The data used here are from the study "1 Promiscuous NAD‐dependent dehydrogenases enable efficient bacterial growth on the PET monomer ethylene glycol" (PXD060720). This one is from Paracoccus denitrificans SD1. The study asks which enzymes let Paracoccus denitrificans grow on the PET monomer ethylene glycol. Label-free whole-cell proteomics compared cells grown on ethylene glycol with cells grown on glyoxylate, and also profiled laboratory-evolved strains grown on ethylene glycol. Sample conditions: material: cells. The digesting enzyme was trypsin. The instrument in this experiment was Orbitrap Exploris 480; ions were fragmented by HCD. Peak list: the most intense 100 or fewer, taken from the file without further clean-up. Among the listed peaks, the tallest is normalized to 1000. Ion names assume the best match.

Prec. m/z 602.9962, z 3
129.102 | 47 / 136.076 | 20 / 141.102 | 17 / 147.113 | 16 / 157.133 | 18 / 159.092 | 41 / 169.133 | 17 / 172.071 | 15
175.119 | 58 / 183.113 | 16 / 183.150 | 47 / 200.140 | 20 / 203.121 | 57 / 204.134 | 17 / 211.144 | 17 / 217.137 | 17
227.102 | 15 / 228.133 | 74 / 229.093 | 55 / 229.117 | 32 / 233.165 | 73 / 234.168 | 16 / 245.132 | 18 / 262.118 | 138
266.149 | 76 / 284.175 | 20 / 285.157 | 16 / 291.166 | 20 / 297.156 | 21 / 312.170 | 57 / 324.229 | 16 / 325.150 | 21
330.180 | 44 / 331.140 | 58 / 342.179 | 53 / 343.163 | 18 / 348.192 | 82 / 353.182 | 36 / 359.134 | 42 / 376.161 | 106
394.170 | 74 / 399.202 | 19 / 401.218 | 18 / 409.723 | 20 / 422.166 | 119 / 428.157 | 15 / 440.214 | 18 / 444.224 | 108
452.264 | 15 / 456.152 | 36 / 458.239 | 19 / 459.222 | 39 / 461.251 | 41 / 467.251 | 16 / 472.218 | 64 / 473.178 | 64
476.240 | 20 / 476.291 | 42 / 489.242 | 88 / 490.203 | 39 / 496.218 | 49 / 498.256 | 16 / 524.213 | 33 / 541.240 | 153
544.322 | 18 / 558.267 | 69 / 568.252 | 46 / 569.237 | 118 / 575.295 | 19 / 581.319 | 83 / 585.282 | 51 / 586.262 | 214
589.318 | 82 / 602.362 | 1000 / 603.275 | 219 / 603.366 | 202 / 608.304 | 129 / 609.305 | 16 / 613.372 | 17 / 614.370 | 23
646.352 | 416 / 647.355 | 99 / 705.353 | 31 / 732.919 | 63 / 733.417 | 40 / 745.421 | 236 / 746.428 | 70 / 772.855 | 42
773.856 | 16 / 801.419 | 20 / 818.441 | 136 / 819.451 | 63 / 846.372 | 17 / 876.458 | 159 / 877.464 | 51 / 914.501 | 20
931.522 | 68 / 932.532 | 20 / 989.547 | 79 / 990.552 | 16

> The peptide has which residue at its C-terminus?
Lysine, K.

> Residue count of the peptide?
Length: 18 residues.

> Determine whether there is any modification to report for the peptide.
No reportable modification.

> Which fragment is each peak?
y1: 147.11
y2: 204.13
y3: 291.17
y4: 348.19
y5: 476.24
y7: 646.35
y8: 745.42
y9: 876.46
y10: 989.55
y15^2: 732.92
b2: 229.12
b3: 343.16
b4: 440.21
b6: 608.30
b7: 705.35
b8: 818.44
b9: 931.52
y1-H2O: 129.10
y4-H2O: 330.18
y5-H2O: 458.24
y5-NH3: 459.22
b3-H2O: 325.15
b8-NH3: 801.42
b9-NH3: 914.50
internal PPA: 266.15
internal PIL: 324.23
internal PPAPI: 476.29
b6 isotope: 609.31
y7 isotope: 647.36
y15^2 isotope: 733.42
y8 isotope: 746.43
b8 isotope: 819.45
y9 isotope: 877.46
b9 isotope: 932.53
y10 isotope: 990.55

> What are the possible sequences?
IDNPPAPILMVGLQGSGK
Confidence in the match: 99%

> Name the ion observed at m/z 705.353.
You are looking at b7 at m/z 705.353, which corresponds to the first 7 residues (IDNPPAP), charge 1+.

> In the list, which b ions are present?
b2, b3, b4, b6, b7, b8 and b9.

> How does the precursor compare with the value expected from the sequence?
Calculation gives m/z 602.9976, hence an error of -2.3 ppm.

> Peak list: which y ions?
y1, y2, y3, y4, y5, y7, y8, y9, y10 and y15.